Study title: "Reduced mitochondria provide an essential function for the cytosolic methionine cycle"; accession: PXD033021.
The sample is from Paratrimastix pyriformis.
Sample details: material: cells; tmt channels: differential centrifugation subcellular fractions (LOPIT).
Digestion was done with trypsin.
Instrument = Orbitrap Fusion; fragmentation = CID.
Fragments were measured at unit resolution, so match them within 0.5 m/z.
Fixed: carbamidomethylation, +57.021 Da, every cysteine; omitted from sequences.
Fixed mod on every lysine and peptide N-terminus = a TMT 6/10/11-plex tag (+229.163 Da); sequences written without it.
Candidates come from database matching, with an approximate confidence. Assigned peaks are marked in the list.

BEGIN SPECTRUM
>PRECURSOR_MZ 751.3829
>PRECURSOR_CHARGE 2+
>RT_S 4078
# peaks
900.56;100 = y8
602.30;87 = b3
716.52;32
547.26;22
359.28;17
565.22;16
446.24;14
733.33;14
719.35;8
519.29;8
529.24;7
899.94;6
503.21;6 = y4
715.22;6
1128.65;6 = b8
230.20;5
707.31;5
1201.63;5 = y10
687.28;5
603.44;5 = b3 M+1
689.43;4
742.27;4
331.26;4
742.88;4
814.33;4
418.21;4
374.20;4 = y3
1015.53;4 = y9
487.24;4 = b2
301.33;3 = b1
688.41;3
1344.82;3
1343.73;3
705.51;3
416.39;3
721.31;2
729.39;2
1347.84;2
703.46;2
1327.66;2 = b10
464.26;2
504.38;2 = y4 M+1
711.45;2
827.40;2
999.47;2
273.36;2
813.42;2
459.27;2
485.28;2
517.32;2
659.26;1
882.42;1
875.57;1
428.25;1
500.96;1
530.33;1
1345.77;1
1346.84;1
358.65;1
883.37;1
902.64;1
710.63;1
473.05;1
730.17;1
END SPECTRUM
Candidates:
#1 AWDPQTAEAQR	99%
Molecular formula: C62[13C]4H101N18[15N]O21
Precursor mass error: -0.8 ppm
Cleavages seen: 6 of 10
Protein match: Inositol 1 (PAPYR_211, A0ABQ8UZI5)
Residues: 2367-2377
Measured neutral mass: 1500.751 Da
Order not shown by the fragments: P4-A7, A9-Q10